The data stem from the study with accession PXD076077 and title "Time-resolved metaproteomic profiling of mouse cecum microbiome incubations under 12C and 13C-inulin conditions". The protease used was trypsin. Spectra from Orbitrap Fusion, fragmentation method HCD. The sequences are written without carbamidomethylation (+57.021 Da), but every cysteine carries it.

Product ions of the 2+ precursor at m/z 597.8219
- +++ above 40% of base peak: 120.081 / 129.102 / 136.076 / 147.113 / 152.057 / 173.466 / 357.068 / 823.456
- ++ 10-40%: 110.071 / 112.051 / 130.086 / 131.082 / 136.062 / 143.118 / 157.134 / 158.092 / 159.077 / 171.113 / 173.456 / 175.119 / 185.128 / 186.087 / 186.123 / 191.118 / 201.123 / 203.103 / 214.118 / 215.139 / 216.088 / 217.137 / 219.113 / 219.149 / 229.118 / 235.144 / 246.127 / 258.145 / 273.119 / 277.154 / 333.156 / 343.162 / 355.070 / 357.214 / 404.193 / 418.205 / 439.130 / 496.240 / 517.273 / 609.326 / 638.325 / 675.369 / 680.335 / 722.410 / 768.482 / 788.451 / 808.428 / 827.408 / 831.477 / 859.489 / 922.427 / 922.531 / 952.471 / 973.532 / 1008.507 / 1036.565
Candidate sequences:
1. SANVTLIGYEK [0.99]
Mods: none; Theoretical neutral mass: 1193.6292 Da; Precursor error: +0.0 ppm; Explained intensity: 26%; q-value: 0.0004; Residues the ladder does not order: S1-A2, G8-E10
Matched peaks:
mz,ion
129.102,y1-H2O
130.086,y1-NH3
131.082,a2
136.076,immonium Y
147.113,y1
159.077,b2
258.145,y2-H2O
273.119,b3
496.240,y4
609.326,y5
722.410,y6
823.456,y7
922.531,y8
1036.565,y9